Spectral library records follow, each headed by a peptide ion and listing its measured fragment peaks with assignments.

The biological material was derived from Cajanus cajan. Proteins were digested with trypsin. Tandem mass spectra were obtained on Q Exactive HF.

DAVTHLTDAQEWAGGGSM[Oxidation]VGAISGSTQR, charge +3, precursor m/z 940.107
• 130.066 — 16
• 132.081 — 5
• 159.092 — 40 "W immonium"
• 175.119 — 10 "y1"
• 235.075 — 4 "internal SM[Oxidation]"
• 258.122 — 3 "internal WA"
• 292.096 — 3 "internal GSM[Oxidation]"
• 302.579 — 13
• 322.188 — 15
• 324.132 — 3
• 388.126 — 3
• 437.214 — 4
• 491.257 — 3 "y4"
• 496.252 — 4 "a5"
• 524.246 — 4 "b5"
• 548.280 — 22 "y5"
• 591.277 — 3 "b11^2"
• 609.335 — 4 "a6"
• 635.311 — 59 "y6"
• 637.330 — 15 "b6"
• 719.838 — 3 "b13^2"
• 738.379 — 12 "b7"
• 748.396 — 26 "y7"
• 819.433 — 22 "y8"
• 853.405 — 17 "b8"
• 876.454 — 100 "y9"
• 924.440 — 22 "b9"
• 937.435 — 3
• 975.523 — 43 "y10"
• 1052.508 — 24 "b10"
• 1059.567 — 3
• 1122.554 — 4 "y11"
• 1153.550 — 5 "a11"
• 1181.546 — 57 "b11"
• 1202.616 — 4 "y13-64"
• 1259.624 — 4
• 1316.656 — 22 "y15-64"
• 1323.634 — 5 "y14"
• 1367.624 — 12 "b12"
• 1380.654 — 23 "y15"
• 1387.694 — 11 "y16-64"
• 1438.659 — 17 "b13"
• 1451.684 — 9 "y16"
• 1495.670 — 3 "b14"
How sure: confident

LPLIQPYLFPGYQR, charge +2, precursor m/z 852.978
• 136.076 — 3 "Y immonium"
• 175.119 — 3 "y1"
• 183.149 — 23 "a2"
• 199.181 — 3
• 211.144 — 57 "b2"
• 306.217 — 3 "b3-18"
• 324.228 — 43 "b3"
• 374.207 — 6 "internal PYL"
• 409.317 — 14 "a4"
• 437.312 — 11 "b4"
• 452.287 — 15 "internal PLIQ"
• 454.339 — 3
• 565.375 — 3 "b5"
• 603.289 — 5 "y5-17"
• 620.316 — 15 "y5"
• 767.385 — 6 "y6"
• 787.023 — 4
• 787.096 — 4
• 1043.529 — 6 "y8"
• 1140.583 — 100 "y9"
• 1251.625 — 16 "y10-17"
• 1268.637 — 21 "y10"
• 1381.730 — 13 "y11"
• 1494.806 — 5 "y12"
How sure: confident

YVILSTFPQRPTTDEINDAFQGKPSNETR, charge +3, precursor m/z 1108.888
• 136.076 — 46 "Y immonium"
• 175.119 — 11 "y1"
• 186.124 — 6 "internal GK"
• 227.175 — 5 "internal IL"
• 235.144 — 71 "a2"
• 263.139 — 92 "b2"
• 276.166 — 30 "y2"
• 277.154 — 4
• 302.551 — 13
• 376.222 — 37 "b3"
• 460.240 — 6
• 489.309 — 4 "b4"
• 500.250 — 6 "y9-17^2"
• 561.288 — 4
• 582.295 — 4 "y10^2"
• 582.792 — 5 "y10^2 isotope"
• 617.813 — 5 "y11^2"
• 659.372 — 4 "b6-18"
• 686.311 — 7 "y6-17"
• 703.337 — 100 "y6"
• 762.406 — 4
• 796.391 — 6
• 831.431 — 10 "y7"
• 888.453 — 47 "y8"
• 925.438 — 4
• 960.546 — 4
• 999.486 — 10 "y9-17"
• 1016.512 — 23 "y9"
• 1021.843 — 7
• 1131.541 — 5
• 1163.585 — 19 "y10"
• 1206.653 — 4
• 1234.616 — 33 "y11"
• 1242.581 — 4 "y22-17^2"
• 1243.096 — 16
• 1251.107 — 33 "y22^2"
• 1267.589 — 12
• 1324.635 — 6 "y23^2"
• 1325.136 — 29
• 1349.641 — 5 "y12"
• 1350.644 — 6 "y12 isotope"
• 1375.165 — 6 "y24^2"
• 1375.663 — 35
• 1410.165 — 6 "y25-17^2"
• 1410.669 — 16 "y25-17^2 isotope"
• 1418.678 — 19 "y25^2"
• 1419.176 — 76
• 1463.692 — 12 "y13"
• 1467.203 — 7
• 1475.218 — 16 "y26^2"
• 1475.722 — 43 "y26^2 isotope"
• 1523.253 — 5 "y27-17^2"
• 1531.763 — 5 "y27^2"
• 1532.262 — 30
• 1602.745 — 4
• 1603.739 — 6
• 1619.823 — 4
• 1705.813 — 11 "y15"
• 1706.808 — 16 "y15 isotope"
• 1715.820 — 4
• 1748.880 — 5 "b15"
• 1862.964 — 4
• 2091.062 — 5
• 2092.022 — 12
How sure: confident

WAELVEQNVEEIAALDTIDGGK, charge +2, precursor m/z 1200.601
• 212.509 — 29
• 258.123 — 57 "b2"
• 261.156 — 35 "y3"
• 314.171 — 30 "internal AEL"
• 376.181 — 32 "y4"
• 387.167 — 100 "b3"
• 500.250 — 36 "b4"
• 590.316 — 38 "y6"
• 705.341 — 54 "y7"
• 818.426 — 98 "y8"
• 889.456 — 38 "y9"
• 905.460 — 30
• 954.330 — 32
• 960.499 — 92 "y10"
• 1331.673 — 51 "y13"
• 1545.786 — 35
How sure: confident

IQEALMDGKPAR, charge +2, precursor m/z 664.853
• 130.086 — 3
• 131.118 — 25
• 169.097 — 3 "internal PA"
• 175.119 — 11 "y1"
• 186.124 — 5 "internal GK"
• 201.087 — 3 "internal EA"
• 208.097 — 5
• 214.155 — 3 "a2"
• 225.123 — 21 "b2-17"
• 229.118 — 3
• 241.082 — 4
• 242.150 — 48 "b2"
• 249.098 — 11
• 258.108 — 14 "internal QE"
• 302.552 — 15
• 312.119 — 4
• 329.145 — 13 "internal QEA"
• 343.209 — 28 "y3"
• 370.339 — 3
• 371.193 — 18 "b3"
• 397.208 — 4
• 406.197 — 4
• 425.202 — 5 "b4-17"
• 442.228 — 13 "b4"
• 471.303 — 4 "y4"
• 528.325 — 80 "y5"
• 599.306 — 11 "y11-18^2"
• 599.804 — 19 "y11-17^2"
• 643.351 — 38 "y6"
• 647.332 — 5
• 682.910 — 3
• 774.393 — 72 "y7"
• 887.476 — 50 "y8"
• 958.514 — 55 "y9"
• 1069.543 — 11 "y10-18"
• 1087.556 — 100 "y10"
• 1198.591 — 9 "y11-17"
• 1256.600 — 5
How sure: confident